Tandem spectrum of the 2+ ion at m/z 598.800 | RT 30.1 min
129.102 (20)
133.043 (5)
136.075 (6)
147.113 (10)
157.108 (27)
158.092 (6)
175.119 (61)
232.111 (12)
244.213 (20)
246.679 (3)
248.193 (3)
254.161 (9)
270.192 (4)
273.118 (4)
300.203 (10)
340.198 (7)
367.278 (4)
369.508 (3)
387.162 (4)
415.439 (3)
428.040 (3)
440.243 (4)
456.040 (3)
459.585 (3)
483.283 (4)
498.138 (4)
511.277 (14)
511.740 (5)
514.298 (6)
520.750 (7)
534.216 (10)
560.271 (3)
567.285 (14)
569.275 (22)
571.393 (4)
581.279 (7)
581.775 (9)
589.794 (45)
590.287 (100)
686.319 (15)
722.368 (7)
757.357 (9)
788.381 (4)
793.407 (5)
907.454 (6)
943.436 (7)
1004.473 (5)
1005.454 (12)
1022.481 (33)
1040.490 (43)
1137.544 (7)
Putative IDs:
#1 RPWAPNANDR (very high, 99%)
Mods: none; Chemical formula: C51H77N19O15; Intensity explained: 67%; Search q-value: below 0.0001; Organism: Entamoeba histolytica; Precursor neutral mass: 1195.585 Da; Order not fixed by the main ion series: P5-N6
Fragment matches: 157.108 y1-H2O+; 158.092 y1-NH3+; 175.119 y1+; 254.161 b2+; 273.118 y2-NH3+; 387.162 y3-NH3+; 440.243 b3+; 483.283 a4+; 511.277 b4+; 511.740 b9++; 520.750 y9++; 589.794 prec-H2O++; 590.287 prec-NH3++; 686.319 y6+; 722.368 b6+; 757.357 y7+; 793.407 b7+; 907.454 b8+; 943.436 y8+; 1004.473 b9-H2O+; 1005.454 b9-NH3+; 1022.481 b9+; 1040.490 y9+

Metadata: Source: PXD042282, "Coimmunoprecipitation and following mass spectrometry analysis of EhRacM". Organism(s): Entamoeba histolytica HM-1:IMSS. The sample: strain: HM-1:IMSS; material: trophozoites; genotype: HA-EhRacM overexpression; treatment: DSP crosslinking; medium: BIS medium; extract: anti-HA co-immunoprecipitation eluate. Proteins were proteolysed with trypsin. The mass spectrometer was Orbitrap Fusion Lumos.